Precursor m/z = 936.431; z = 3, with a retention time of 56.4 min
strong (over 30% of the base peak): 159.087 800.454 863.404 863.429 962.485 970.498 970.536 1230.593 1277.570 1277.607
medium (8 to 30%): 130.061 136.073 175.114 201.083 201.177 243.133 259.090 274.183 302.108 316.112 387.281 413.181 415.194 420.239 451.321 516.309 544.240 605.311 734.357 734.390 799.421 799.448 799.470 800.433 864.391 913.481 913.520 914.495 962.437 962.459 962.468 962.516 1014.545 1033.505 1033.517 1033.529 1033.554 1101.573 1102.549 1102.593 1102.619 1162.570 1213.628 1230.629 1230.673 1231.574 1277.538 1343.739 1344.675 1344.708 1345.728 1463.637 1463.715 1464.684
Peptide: [+304.2054]-DGQEEVAEDWLEMGNPWEIVR selected as M+1 70%
Interpreted peaks:
  274.183 y(2)
  316.112 AED internal
  413.181 PWE internal
  415.194 DWL internal
  420.239 b(1)
  516.309 y(4)
  544.240 EDWL internal
  605.311 b(3)
  734.357 b(4)
  799.448 y(6)
  800.454 y(6) M+1
  863.404 b(5)
  913.481 y(7)
  962.468 b(6)
  970.498 y(8)
  1033.505 b(7)
  1162.570 b(8)
  1230.593 y(10)
  1277.570 b(9)
  1463.637 b(10)

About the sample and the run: Species sampled: Arachis hypogaea. Sample conditions: run type: fraction series; material: shell; extract: high-pH reversed-phase peptide fraction; itraq channels: mixed treatment conditions. Protein digestion was performed with trypsin. Data were collected on TripleTOF 5600.